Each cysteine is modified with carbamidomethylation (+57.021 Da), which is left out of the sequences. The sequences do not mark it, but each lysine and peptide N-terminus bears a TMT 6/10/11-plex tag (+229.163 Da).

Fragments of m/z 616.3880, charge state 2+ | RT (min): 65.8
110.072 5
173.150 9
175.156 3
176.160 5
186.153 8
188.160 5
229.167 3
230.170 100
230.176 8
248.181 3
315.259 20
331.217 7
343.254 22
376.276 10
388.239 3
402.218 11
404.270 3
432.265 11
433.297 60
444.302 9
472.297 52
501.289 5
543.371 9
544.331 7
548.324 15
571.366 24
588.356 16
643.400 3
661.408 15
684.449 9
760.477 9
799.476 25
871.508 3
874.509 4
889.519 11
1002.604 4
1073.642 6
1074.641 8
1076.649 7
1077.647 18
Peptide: IEVIDGK
Certainty: 0.95
Runners-up: LEVLDGK, 0.05
These differ only by I and L, which have the same mass.
Theoretical neutral mass: 1230.7589 Da | Matched intensity: 72% | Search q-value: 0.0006 | Measured neutral mass: 1230.761 Da
Assignments for the first candidate:
m/z 230.17: whole tag
m/z 315.26: a1
m/z 343.25: b1
m/z 376.28: y1
m/z 433.30: y2
m/z 444.30: a2
m/z 472.30: b2
m/z 543.37: a3
m/z 548.32: y3
m/z 571.37: b3
m/z 643.40: y4-H2O
m/z 661.41: y4
m/z 684.45: b4
m/z 760.48: y5
m/z 799.48: b5
m/z 871.51: y6-H2O
m/z 889.52: y6

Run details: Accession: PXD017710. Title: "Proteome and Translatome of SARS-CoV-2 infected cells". The origin of the sample is Homo sapiens. Sample details: run type: fraction series; material: cells; fraction: 4. The digest was prepared with trypsin. The fragmentation method was HCD, and the measurements were made on Q Exactive HF.